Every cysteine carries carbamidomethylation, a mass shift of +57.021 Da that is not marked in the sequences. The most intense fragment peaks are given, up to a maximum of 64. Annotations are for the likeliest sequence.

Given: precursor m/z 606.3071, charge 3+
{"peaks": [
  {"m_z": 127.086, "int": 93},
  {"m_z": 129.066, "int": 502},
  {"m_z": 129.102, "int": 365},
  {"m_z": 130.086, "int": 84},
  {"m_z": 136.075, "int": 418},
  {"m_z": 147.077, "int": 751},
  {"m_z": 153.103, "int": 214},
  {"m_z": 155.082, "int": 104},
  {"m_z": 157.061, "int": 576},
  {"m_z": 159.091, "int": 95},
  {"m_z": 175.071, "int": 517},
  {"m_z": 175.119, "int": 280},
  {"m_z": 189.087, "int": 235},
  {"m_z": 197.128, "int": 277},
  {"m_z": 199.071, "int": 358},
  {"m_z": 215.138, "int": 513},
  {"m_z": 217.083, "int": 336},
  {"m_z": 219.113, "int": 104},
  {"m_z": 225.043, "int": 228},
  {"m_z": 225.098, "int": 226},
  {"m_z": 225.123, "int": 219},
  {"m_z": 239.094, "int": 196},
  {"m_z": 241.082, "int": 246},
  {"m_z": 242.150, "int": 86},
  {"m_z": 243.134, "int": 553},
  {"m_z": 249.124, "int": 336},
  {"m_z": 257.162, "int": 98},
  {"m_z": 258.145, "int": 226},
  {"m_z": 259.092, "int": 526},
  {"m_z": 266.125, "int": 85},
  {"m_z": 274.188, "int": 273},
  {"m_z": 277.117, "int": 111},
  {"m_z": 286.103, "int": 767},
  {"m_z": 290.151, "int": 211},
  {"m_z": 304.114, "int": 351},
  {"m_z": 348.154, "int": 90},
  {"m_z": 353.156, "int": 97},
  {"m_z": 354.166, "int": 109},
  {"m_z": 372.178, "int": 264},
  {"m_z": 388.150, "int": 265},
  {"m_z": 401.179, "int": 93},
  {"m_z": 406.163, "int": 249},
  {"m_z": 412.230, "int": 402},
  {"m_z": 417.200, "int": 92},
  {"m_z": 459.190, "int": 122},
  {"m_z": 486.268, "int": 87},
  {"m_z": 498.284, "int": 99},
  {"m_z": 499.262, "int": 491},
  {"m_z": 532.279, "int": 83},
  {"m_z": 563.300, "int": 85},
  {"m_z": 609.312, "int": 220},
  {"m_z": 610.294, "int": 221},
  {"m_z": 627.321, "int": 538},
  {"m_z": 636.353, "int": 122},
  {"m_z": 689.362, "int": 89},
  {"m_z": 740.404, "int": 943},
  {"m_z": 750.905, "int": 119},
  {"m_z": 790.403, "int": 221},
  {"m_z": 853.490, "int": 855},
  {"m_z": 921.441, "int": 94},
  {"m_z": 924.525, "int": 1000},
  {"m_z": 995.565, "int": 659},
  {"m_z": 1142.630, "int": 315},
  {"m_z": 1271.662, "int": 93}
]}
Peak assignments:
412.230	y3
499.262	y4
627.321	y5
740.404	y6
853.490	y7
924.525	y8
995.565	y9
498.284	y9++
1142.630	y10
1271.662	y11
175.071	b2
304.114	b3
417.200	b4
129.102	y1-H2O
130.086	y1-NH3
257.162	y2-H2O
258.145	y2-NH3
609.312	y5-H2O
610.294	y5-NH3
563.300	y10-NH3++
157.061	b2-H2O
286.103	b3-H2O
147.077	a2
189.087	internal SE-CO
199.071	internal SE-H2O
215.138	internal EL-CO
217.083	internal SE
219.113	internal FA
225.098	internal SH
225.123	internal EL-H2O
241.082	internal EE-H2O
242.150	internal LQ
243.134	internal EL
249.124	internal EF-CO
259.092	internal EE
266.125	internal HQ
277.117	internal EF
290.151	internal FAA
348.154	internal EFA
353.156	internal QSH
354.166	internal ELE-H2O
372.178	internal ELE
388.150	internal EEF-H2O
406.163	internal EEF
What it could be:
1) SSELEEFAALLQSHQK: high
Mods: none
Formula: C79H125N21O28
Calculated mass: 1815.9003 Da
Precursor mass error: -0.5 ppm
Bonds covered: 12 of 15
Taxon: Dreissena polymorpha
Observed mass: 1815.899 Da
Residues whose order the peaks leave open: H14-K16

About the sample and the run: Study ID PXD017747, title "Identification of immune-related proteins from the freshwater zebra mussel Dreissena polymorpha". The sample comes from Dreissena polymorpha. Enzyme: trypsin. Spectrometer: Q Exactive HF.